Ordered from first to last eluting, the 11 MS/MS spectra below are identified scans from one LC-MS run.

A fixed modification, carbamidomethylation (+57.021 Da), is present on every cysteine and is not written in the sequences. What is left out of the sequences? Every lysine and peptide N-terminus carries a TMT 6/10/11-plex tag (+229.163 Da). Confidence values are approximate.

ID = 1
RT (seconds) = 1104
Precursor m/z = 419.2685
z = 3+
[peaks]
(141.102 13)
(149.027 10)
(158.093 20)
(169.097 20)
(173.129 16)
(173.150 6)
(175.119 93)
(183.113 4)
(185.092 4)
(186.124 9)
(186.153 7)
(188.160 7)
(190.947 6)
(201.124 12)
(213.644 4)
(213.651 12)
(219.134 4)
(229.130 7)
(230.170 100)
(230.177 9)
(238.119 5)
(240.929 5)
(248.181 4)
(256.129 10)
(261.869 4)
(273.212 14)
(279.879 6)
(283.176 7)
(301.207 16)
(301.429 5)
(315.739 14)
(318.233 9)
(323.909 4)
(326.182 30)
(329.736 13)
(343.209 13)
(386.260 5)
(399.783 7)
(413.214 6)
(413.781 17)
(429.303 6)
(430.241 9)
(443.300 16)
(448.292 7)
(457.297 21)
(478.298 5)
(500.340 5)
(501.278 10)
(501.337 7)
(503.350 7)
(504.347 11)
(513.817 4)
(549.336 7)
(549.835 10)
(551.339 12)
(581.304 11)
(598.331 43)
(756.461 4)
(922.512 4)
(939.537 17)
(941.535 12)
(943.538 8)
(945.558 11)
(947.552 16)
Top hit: AKPASPAR
Estimated probability: 0.99
Mass error: +1.8 ppm
Bond coverage: 6 of 7
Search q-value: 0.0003
From protein: Microtubule-associated protein 1A (Map1a, Q9QYR6)
Measured neutral mass: 1254.784 Da
Marked peaks: 230.170 (whole tag); 175.119 (y_1); 598.331 (y_6); 326.182 (y_3-NH3); 457.297 (b_5^2); 158.093 (y_1-NH3); 169.097 (PA internal); 413.781 (b_4^2); 301.207 (b_1); 273.212 (a_1); 329.736 (b_2^2); 343.209 (y_3); 141.102 (PA-CO internal); 581.304 (y_6-NH3); 256.129 (PAS internal); 501.278 (y_5); 430.241 (y_4); 448.292 (b_5-H2O^2); 229.130 (y_2-NH3); 413.214 (y_4-NH3); 478.298 (y_7^2); 238.119 (PAS-H2O internal); 185.092 (SP internal)

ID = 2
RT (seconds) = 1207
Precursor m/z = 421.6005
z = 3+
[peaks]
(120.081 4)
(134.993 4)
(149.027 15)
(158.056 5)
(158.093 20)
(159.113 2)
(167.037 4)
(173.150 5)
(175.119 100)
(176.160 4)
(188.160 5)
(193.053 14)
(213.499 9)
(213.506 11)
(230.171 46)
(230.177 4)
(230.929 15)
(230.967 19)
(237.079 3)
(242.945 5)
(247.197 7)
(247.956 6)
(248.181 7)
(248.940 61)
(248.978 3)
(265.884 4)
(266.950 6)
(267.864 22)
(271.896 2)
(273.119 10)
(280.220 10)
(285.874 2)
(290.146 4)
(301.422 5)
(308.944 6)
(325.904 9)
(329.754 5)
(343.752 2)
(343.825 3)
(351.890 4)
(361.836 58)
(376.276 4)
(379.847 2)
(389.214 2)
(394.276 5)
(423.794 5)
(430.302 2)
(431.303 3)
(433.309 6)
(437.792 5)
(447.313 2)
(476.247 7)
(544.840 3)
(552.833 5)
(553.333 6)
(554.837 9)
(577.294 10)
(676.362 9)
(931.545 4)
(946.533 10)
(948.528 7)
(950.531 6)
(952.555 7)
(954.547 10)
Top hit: KVTSVDR
Estimated probability: 0.99
Mass error: +2.9 ppm
Bond coverage: 6 of 6
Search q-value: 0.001
From protein: Complex I intermediate-associated protein 30, mitochondrial (Ndufaf1, Q9CWX2)
Measured neutral mass: 1261.780 Da
Marked peaks: 175.119 (y_1); 230.171 (whole tag); 158.093 (y_1-NH3); 273.119 (y_2-NH3); 577.294 (y_5); 676.362 (y_6); 476.247 (y_4); 437.792 (b_4^2); 394.276 (b_3^2); 290.146 (y_2); 544.840 (b_6^2); 343.752 (b_2^2); 389.214 (y_3)

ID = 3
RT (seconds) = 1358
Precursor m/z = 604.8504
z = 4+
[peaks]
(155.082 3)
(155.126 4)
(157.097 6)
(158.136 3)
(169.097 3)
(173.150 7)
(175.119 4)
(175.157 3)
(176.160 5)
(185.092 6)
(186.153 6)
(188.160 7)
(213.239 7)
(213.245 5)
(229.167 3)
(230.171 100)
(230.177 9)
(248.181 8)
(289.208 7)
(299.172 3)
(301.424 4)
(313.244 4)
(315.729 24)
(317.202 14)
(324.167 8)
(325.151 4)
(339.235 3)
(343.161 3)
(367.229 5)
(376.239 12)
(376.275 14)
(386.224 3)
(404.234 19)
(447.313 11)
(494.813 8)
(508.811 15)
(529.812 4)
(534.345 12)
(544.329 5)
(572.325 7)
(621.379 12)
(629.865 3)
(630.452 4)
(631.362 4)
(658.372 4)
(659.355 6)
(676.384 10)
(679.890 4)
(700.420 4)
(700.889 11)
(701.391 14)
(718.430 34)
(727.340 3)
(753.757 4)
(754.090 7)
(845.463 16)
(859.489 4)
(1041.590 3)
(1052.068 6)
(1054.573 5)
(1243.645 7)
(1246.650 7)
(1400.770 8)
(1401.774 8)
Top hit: SSPASKPGSTPSRPSSAK
Estimated probability: 0.99
Mass error: +1.4 ppm
Bond coverage: 11 of 17
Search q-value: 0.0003
From protein: Microtubule-associated protein RP/EB family member 2 (Mapre2, Q8R001)
Measured neutral mass: 2415.372 Da
Marked peaks: 230.171 (whole tag); 718.430 (y_5); 404.234 (b_2); 508.811 (b_6^2); 701.391 (y_12^2 13C); 317.202 (b_1); 376.275 (y_1); 376.239 (a_2); 534.345 (y_3); 621.379 (y_4); 700.889 (y_12^2); 447.313 (y_2); 1401.774 (y_12 13C); 1400.770 (y_12); 572.325 (b_4); 289.208 (a_1); 659.355 (b_5); 544.329 (a_4); 700.420 (y_5-H2O); 631.362 (a_5); 529.812 (y_8^2); 679.890 (b_10^2); 386.224 (b_2-H2O); 1041.590 (y_8-NH3); 343.161 (SPAS internal)

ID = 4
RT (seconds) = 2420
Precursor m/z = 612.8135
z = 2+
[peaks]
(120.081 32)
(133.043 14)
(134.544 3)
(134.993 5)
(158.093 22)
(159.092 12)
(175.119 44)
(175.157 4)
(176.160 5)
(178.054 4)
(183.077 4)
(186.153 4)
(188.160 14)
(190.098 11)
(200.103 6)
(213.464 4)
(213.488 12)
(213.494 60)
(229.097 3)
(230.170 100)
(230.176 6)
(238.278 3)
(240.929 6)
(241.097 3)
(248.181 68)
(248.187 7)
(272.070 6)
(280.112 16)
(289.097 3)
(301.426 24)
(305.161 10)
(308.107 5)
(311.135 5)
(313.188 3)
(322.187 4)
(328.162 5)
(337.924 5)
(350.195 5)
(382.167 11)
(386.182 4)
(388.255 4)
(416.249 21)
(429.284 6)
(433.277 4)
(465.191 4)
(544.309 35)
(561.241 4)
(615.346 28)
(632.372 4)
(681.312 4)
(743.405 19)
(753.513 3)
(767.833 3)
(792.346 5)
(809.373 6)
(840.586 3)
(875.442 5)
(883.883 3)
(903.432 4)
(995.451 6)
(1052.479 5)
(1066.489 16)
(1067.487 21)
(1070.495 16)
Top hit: WQAQCFR
Estimated probability: 0.99
Mass error: +4.2 ppm
Bond coverage: 6 of 6
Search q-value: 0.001
From protein: Ras-associating and dilute domain-containing protein (Radil, Q69Z89)
Measured neutral mass: 1223.612 Da
Marked peaks: 230.170 (whole tag); 175.119 (y_1); 544.309 (b_2); 120.081 (F immonium); 615.346 (b_3); 158.093 (y_1-NH3); 416.249 (b_1); 743.405 (b_4); 133.043 (C(cam) immonium); 159.092 (W immonium); 305.161 (y_2-NH3); 809.373 (y_6); 328.162 (QAQ internal); 792.346 (y_6-NH3); 875.442 (a_5); 388.255 (a_1); 903.432 (b_5); 681.312 (y_5); 465.191 (y_3-NH3); 322.187 (y_2)

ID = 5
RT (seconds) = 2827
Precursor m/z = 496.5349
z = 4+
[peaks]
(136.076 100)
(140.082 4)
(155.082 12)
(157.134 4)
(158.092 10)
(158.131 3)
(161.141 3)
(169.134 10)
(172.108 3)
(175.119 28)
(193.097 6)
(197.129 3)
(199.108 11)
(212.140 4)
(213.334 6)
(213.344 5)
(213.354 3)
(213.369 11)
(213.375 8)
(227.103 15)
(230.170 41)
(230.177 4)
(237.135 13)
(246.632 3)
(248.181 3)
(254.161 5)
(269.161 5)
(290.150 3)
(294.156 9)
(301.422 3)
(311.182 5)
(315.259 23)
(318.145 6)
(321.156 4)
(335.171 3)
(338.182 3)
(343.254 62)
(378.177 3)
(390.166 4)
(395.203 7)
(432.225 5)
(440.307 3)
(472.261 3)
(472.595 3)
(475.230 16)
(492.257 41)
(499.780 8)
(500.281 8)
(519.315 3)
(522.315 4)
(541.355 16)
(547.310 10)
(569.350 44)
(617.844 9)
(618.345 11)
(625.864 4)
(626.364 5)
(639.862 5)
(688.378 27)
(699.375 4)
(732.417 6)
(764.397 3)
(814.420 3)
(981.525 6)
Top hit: LPEYPRPGRPVPGYR
Estimated probability: 0.99
Mass error: +2.6 ppm
Bond coverage: 10 of 14
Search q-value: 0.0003
From protein: Contactin-associated protein 1 (Cntnap1, O54991)
Measured neutral mass: 1982.110 Da
Marked peaks: 136.076 (Y immonium); 343.254 (b_1); 569.350 (b_3); 230.170 (whole tag); 492.257 (y_4); 175.119 (y_1); 688.378 (y_6); 315.259 (a_1); 475.230 (y_4-NH3); 541.355 (a_3); 227.103 (PE internal); 155.082 (PG internal); 199.108 (PE-CO internal); 618.345 (y_11-NH3^2 13C); 169.134 (PV-CO internal); 158.092 (y_1-NH3); 617.844 (y_11-NH3^2); 500.281 (y_9^2 13C); 499.780 (y_9^2); 395.203 (y_3); 318.145 (PGY internal); 732.417 (b_4); 981.525 (y_9-NH3); 254.161 (PR internal); 639.862 (b_9-NH3^2); 311.182 (RPG internal); 390.166 (PEY internal); 699.375 (y_12-NH3^2); 321.156 (y_2-NH3); 472.595 (y_12^3 13C); 246.632 (y_4^2); 378.177 (y_3-NH3); 440.307 (b_2); 472.261 (y_12^3); 197.129 (PV internal); 338.182 (y_2)

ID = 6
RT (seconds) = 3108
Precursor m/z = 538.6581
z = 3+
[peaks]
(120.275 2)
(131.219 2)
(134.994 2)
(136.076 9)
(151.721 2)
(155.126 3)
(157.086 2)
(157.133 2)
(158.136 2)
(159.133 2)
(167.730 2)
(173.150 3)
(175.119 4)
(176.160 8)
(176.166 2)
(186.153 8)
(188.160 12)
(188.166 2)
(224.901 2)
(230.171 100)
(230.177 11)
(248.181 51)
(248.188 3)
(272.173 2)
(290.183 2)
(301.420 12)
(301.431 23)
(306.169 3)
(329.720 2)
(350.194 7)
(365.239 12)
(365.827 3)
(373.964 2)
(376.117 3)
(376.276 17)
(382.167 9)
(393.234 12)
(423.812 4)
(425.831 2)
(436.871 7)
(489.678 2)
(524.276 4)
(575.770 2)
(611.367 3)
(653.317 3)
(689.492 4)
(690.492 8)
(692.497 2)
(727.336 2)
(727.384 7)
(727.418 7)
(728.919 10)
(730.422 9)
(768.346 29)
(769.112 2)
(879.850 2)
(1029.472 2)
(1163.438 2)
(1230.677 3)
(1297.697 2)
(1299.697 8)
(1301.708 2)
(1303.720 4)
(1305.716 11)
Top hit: YMEDLKK
Estimated probability: 0.90
Mass error: +3.6 ppm
Bond coverage: 5 of 6
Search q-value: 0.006
From protein: Glucose 1,6-bisphosphate synthase (Pgm2l1, Q8CAA7)
Measured neutral mass: 1612.952 Da
Marked peaks: 230.171 (whole tag); 768.346 (b_4); 376.276 (y_1); 393.234 (b_1); 365.239 (a_1); 136.076 (Y immonium); 524.276 (b_2); 423.812 (y_3^2); 653.317 (b_3); 611.367 (y_6^2)

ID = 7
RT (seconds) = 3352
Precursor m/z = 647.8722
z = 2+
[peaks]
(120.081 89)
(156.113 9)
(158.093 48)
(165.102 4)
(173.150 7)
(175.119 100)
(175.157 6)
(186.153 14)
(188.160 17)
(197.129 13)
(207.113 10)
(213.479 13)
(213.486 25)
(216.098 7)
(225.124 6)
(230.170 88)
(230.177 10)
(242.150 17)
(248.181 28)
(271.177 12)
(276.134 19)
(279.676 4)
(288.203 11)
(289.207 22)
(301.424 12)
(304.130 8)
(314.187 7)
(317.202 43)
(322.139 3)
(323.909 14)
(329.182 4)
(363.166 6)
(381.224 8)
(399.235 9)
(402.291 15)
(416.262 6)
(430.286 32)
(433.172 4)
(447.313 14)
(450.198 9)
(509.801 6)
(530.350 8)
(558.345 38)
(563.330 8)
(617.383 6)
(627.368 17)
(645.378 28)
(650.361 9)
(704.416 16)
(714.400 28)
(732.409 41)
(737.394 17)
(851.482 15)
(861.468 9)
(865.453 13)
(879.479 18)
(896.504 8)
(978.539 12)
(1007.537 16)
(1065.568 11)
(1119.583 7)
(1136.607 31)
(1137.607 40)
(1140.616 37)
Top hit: SLQSSFQLR
Estimated probability: 0.99
Mass error: +4.2 ppm
Bond coverage: 8 of 8
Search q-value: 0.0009
From protein: Sarcolemmal membrane-associated protein (Slmap, Q3URD3)
Measured neutral mass: 1293.730 Da
Marked peaks: 175.119 (y_1); 120.081 (F immonium); 230.170 (whole tag); 158.093 (y_1-NH3); 317.202 (b_1); 732.409 (b_5); 558.345 (b_3); 430.286 (b_2); 645.378 (b_4); 714.400 (b_5-H2O); 289.207 (a_1); 276.134 (FQ internal); 879.479 (b_6); 627.368 (b_4-H2O); 737.394 (y_6); 242.150 (LQ internal); 704.416 (a_5); 1007.537 (b_7); 402.291 (a_2); 851.482 (a_6); 865.453 (y_7); 271.177 (y_2-NH3); 978.539 (y_8); 288.203 (y_2); 450.198 (QSSF internal); 861.468 (b_6-H2O); 399.235 (y_3-NH3); 650.361 (y_5); 563.330 (y_4); 530.350 (a_3); 304.130 (SSF-H2O internal); 216.098 (QS internal); 617.383 (a_4); 416.262 (y_3); 363.166 (SFQ internal); 329.182 (LQS internal); 322.139 (SSF internal)

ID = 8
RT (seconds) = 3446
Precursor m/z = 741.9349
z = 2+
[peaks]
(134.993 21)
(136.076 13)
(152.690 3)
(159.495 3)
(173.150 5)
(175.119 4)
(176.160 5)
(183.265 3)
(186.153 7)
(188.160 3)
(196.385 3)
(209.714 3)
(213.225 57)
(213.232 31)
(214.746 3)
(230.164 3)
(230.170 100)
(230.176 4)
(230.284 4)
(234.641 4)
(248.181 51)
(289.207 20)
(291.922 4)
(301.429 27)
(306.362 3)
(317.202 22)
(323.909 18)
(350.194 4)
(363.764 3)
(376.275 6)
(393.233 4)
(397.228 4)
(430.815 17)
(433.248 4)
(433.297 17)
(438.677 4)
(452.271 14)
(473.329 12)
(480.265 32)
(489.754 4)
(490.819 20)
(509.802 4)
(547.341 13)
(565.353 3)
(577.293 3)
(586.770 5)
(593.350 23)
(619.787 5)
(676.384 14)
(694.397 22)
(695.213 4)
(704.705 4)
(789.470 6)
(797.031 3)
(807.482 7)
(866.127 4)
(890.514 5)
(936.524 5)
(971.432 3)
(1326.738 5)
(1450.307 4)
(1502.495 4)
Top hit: SYLTLENGK
Estimated probability: 0.99
Mass error: +3.8 ppm
Bond coverage: 8 of 8
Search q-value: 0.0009
From protein: Gamma-aminobutyric acid type B receptor subunit 1 (Gabbr1, Q9WV18)
Measured neutral mass: 1481.855 Da
Marked peaks: 230.170 (whole tag); 480.265 (b_2); 593.350 (b_3); 317.202 (b_1); 694.397 (b_4); 289.207 (a_1); 433.297 (y_2); 452.271 (a_2); 676.384 (y_4); 547.341 (y_3); 136.076 (Y immonium); 807.482 (b_5); 789.470 (y_5); 376.275 (y_1); 890.514 (y_6); 936.524 (b_6); 565.353 (a_3)

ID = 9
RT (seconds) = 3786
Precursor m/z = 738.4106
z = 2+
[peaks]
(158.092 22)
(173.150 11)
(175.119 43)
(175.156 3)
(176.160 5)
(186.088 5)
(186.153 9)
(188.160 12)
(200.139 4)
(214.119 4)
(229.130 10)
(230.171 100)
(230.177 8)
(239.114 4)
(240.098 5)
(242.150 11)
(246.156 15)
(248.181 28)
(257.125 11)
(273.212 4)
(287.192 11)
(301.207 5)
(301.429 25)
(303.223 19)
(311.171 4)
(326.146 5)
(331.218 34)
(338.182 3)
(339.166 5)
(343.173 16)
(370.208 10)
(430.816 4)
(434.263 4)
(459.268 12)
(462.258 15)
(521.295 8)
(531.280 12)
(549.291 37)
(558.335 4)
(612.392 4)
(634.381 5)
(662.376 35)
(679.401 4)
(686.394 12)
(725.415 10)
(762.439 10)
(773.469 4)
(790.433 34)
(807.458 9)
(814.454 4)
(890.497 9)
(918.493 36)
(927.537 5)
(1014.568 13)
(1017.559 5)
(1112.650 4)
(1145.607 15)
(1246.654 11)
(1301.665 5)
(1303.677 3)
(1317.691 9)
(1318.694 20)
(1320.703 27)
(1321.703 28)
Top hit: TMSLQQVVNAR
Estimated probability: 0.90
Mass error: -4.2 ppm
Bond coverage: 9 of 10
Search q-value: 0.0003
From protein: Unconventional myosin-Vb (Myo5b, P21271)
Measured neutral mass: 1474.807 Da
Marked peaks: 230.171 (whole tag); 175.119 (y_1); 549.291 (b_3); 918.493 (b_6); 662.376 (b_4); 790.433 (b_5); 331.218 (b_1); 158.092 (y_1-NH3); 303.223 (a_1); 343.173 (y_3-NH3); 462.258 (b_2); 1145.607 (y_10); 246.156 (y_2); 1014.568 (y_9); 531.280 (b_3-H2O); 459.268 (y_4); 686.394 (y_6); 257.125 (QQ internal); 242.150 (LQ internal); 762.439 (a_5); 370.208 (LQQ internal); 229.130 (y_2-NH3); 890.497 (a_6); 521.295 (a_3); 634.381 (a_4); 927.537 (y_8); 186.088 (NA internal); 1017.559 (b_7); 814.454 (y_7); 434.263 (a_2); 214.119 (VN internal); 558.335 (y_5)

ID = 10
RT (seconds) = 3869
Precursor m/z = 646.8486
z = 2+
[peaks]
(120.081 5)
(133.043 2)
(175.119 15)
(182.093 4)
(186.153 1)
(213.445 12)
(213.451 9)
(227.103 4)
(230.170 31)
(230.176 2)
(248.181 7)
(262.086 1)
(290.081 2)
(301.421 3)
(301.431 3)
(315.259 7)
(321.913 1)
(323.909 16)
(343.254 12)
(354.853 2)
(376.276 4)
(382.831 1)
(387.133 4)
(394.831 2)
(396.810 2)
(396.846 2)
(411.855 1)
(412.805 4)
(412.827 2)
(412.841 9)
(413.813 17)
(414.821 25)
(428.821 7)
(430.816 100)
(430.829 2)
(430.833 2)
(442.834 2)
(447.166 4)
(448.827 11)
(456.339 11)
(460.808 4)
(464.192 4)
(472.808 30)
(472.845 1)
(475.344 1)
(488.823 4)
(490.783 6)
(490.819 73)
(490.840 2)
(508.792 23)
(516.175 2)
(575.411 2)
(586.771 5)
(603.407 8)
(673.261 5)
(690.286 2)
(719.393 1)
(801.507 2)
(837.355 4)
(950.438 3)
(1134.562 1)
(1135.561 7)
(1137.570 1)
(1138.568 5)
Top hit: LIFPECER
Estimated probability: 0.90
Mass error: +2.2 ppm
Bond coverage: 5 of 7
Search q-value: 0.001
From protein: Guanylate cyclase soluble subunit alpha-1 (Gucy1a1, Q9ERL9)
Measured neutral mass: 1291.683 Da
Marked peaks: 230.170 (whole tag); 175.119 (y_1); 343.254 (b_1); 456.339 (b_2); 603.407 (b_3); 315.259 (a_1); 673.261 (y_5-NH3); 120.081 (F immonium); 447.166 (y_3-NH3); 464.192 (y_3); 837.355 (y_6); 950.438 (y_7); 575.411 (a_3); 690.286 (y_5); 133.043 (C(cam) immonium)

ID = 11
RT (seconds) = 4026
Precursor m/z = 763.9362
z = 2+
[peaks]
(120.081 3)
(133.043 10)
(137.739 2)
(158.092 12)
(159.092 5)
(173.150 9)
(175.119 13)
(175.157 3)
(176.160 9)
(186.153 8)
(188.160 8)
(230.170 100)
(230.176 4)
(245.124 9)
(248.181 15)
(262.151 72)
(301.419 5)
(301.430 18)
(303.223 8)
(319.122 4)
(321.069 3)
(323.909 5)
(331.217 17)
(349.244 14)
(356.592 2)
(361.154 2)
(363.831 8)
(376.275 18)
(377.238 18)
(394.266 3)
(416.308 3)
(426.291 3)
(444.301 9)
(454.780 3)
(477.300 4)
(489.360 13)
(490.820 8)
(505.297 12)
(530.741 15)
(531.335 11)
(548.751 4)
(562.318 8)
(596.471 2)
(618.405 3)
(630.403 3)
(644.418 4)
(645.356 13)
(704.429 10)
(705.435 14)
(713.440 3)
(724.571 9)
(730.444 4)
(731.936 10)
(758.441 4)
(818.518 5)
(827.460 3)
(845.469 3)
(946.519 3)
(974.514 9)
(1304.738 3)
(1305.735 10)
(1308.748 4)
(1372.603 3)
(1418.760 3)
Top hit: FQGM(+15.99)ISELK
Estimated probability: 0.99
Mass error: -0.1 ppm
Bond coverage: 8 of 8
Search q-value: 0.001
From protein: Collagen alpha-1(XVIII) chain (Col18a1, P39061)
Measured neutral mass: 1525.858 Da
Marked peaks: 230.170 (whole tag); 376.275 (y_1); 377.238 (b_1); 705.435 (y_4); 349.244 (a_1); 489.360 (y_2); 645.356 (b_4-CH4SO); 505.297 (b_2); 731.936 (precursor-CH4SO^2); 974.514 (b_7-CH4SO); 562.318 (b_3); 818.518 (y_5); 477.300 (a_2); 758.441 (b_5-CH4SO); 845.469 (b_6-CH4SO); 618.405 (y_3); 120.081 (F immonium)

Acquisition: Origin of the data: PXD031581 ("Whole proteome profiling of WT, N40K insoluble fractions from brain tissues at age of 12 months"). Organism of origin: Mus musculus. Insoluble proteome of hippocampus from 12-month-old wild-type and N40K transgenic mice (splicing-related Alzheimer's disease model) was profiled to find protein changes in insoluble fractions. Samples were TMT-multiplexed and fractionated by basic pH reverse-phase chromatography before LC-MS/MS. Cleaved with trypsin. Spectra were recorded on Q Exactive HF using HCD fragmentation.